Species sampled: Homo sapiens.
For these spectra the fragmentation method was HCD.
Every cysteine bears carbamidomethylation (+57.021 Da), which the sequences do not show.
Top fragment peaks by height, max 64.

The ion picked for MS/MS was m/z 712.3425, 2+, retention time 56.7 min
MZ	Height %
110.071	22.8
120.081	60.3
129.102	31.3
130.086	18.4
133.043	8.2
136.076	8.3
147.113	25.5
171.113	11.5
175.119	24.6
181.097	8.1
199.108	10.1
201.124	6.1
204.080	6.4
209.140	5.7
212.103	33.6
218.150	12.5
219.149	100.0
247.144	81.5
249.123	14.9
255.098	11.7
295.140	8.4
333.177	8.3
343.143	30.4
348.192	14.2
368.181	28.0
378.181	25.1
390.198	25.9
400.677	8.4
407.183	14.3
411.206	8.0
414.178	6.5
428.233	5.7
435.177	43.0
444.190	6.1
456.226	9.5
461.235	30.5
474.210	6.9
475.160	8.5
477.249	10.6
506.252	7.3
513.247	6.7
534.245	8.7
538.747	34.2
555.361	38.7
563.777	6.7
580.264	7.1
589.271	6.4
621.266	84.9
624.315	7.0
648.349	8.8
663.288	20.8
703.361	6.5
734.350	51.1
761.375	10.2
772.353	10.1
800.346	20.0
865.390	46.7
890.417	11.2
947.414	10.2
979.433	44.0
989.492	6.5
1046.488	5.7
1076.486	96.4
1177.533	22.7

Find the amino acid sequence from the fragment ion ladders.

Taking the precursor at m/z 712.3425 with its charge of 2+, we get a neutral mass of 1422.670 Da.

Series: y; read from: C-terminus; start: water plus a proton (19.018):
y1 147.113: +128.095 = K
y? 333.177: +186.064 = a gap consistent with W, or A + D, or E + G
y? 390.198: +57.021 = G
y? 461.235: +71.037 = A
y? 621.266: +160.031 = C(+57.02)
y? 734.350: +113.084 = L/I
y? 865.390: +131.040 = M
y? 979.433: +114.043 = N
y? 1076.486: +97.053 = P
y? 1177.533: +101.047 = T
Between the last y ion and the whole peptide (MH+): 246.14 = a gap consistent with F + V

The b ladder begins at 1.007 (a proton) and is read from the N-terminus:
b2 247.144: +246.137 = a gap consistent with F + V
b3 348.192: +101.048 = T

So far the sequence reads {246.137}TPNMLCAG{186.064}K, with masses in place of the unread parts. I and L are not distinguished.

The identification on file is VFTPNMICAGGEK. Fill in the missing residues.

- VF: calculated 246.137, observed 246.137
- GE: calculated 186.064, observed 186.064
Peptide mass: 1422.664 Da (calculated).

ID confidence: confident, 99%
Fragment assignments:
m/z 120.081: Imm-F
m/z 129.102: y1-H2O+
m/z 130.086: y1-NH3+
m/z 133.043: Imm-C(cam)
m/z 147.113: y1+
m/z 171.113: int(TP-CO)
m/z 181.097: int(TP-H2O)
m/z 199.108: int(TP)
m/z 212.103: int(PN)
m/z 219.149: a2+
m/z 247.144: b2+
m/z 249.123: int(FT)
m/z 333.177: y3+
m/z 343.143: int(PNM)
m/z 348.192: b3+
m/z 390.198: y4+
m/z 444.190: int(TPNM)
m/z 456.226: int(PNMI)
m/z 461.235: y5+
m/z 538.747: y10++
m/z 580.264: y11-H2O++
m/z 589.271: y11++
m/z 621.266: y6+
m/z 734.350: y7+
m/z 865.390: y8+
m/z 979.433: y9+
m/z 1076.486: y10+
m/z 1177.533: y11+